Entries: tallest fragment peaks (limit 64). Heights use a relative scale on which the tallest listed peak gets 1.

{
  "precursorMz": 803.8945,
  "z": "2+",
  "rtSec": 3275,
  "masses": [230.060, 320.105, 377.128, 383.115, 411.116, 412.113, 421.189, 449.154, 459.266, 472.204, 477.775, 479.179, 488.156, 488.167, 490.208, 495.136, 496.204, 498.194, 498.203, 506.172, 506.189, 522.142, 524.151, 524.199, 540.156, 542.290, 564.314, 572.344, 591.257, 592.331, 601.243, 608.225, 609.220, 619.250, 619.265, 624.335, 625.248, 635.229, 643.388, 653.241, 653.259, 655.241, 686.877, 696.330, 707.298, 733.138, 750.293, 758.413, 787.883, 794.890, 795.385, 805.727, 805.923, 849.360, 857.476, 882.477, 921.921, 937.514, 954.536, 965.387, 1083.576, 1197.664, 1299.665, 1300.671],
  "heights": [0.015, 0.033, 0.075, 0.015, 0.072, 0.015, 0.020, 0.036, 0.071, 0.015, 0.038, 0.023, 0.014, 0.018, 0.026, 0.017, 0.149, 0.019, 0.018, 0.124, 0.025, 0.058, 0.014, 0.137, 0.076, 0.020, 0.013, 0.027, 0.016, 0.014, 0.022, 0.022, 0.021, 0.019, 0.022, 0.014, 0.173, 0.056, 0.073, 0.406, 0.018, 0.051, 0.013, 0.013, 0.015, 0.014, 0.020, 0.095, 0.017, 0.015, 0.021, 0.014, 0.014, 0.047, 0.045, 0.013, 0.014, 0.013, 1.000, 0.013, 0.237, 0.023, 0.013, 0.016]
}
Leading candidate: FGCCLEPVDALNVAR [secure]
Elemental formula: C69H111N19O21S2 | Error: +6.3 ppm | Species: Candidatus Lokiarchaeum | Neutral mass: 1605.774 Da
Interpreted peaks: 377.128 int(GCCL) | 411.116 b4 | 449.154 int(CCLE) | 459.266 y4 | 477.775 y9(2+) | 496.204 a5 | 506.189 b5-18 | 524.199 b5 | 542.290 y10(2+) | 572.344 y5 | 625.248 a6 | 635.229 b6-18 | 643.388 y6 | 653.241 b6 | 750.293 b7 | 758.413 y7 | 849.360 b8 | 857.476 y8 | 937.514 y9-17 | 954.536 y9 | 1083.576 y10 | 1299.665 y12 | 1300.671 y12 M+1

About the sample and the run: The sample was sourced from Candidatus Lokiarchaeum ossiferum. Sample details: material: formaldehyde-crosslinked cell lysate; treatment: anti-Lokiactin antibody pull-down; extract: immunoprecipitation, on-bead digest. Proteolysis: trypsin. Data were collected on timsTOF HT.